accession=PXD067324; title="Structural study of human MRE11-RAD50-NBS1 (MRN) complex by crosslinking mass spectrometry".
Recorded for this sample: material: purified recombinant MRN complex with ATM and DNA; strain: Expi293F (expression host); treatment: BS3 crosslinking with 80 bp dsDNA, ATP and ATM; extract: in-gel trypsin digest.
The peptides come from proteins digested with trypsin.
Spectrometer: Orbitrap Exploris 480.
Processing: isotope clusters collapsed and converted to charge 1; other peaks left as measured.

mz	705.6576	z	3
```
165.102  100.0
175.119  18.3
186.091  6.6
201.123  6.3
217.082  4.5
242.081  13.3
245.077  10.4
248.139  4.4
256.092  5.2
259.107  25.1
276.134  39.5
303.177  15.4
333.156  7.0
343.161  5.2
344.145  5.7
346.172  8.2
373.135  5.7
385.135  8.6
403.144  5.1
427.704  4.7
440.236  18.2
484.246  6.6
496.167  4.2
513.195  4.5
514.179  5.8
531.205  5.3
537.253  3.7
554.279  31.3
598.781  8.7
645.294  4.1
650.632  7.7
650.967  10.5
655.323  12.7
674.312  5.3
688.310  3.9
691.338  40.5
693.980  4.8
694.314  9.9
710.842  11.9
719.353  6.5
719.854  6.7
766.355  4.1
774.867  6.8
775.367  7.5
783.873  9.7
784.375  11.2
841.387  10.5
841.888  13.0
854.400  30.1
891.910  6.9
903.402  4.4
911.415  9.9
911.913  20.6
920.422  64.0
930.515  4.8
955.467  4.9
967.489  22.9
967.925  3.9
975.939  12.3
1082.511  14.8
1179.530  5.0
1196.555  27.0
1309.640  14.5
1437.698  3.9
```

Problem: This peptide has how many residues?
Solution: It has 17 residues.

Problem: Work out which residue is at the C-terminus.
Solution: It is arginine (R).

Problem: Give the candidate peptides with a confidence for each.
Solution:
- FQGTDEQLNDLYHNHQR [0.99]

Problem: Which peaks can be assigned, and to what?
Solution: 920.422: y15(2+), 691.338: y5, 276.134: b2, 554.279: y4, 854.400: y6, 1196.555: y9, 259.107: b2-NH3, 967.489: y7, 911.913: y15-NH3(2+), 175.119: y1, 440.236: y3, 303.177: y2, 1082.511: y8, 1309.640: y10, 841.888: y13(2+) isotope, 655.323: y10(2+), 975.939: y16-NH3(2+), 710.842: y11-NH3(2+), 784.375: y12(2+) isotope, 841.387: y13(2+), 245.077: int(DE), 911.415: y15-H2O(2+), 783.873: y12(2+), 598.781: y9(2+), 346.172: y5(2+), 775.367: y12-NH3(2+), 333.156: b3, 891.910: y14(2+), 774.867: y12-H2O(2+), 719.854: y11(2+) isotope, 484.246: y7(2+), 719.353: y11(2+), 373.135: int(DEQ), 674.312: y5-NH3, 343.161: int(LND), 403.144: int(GTDE), 1179.530: y9-NH3, 427.704: y6(2+), 217.082: int(TD), 248.139: a2, 1437.698: y11, 537.253: y4-NH3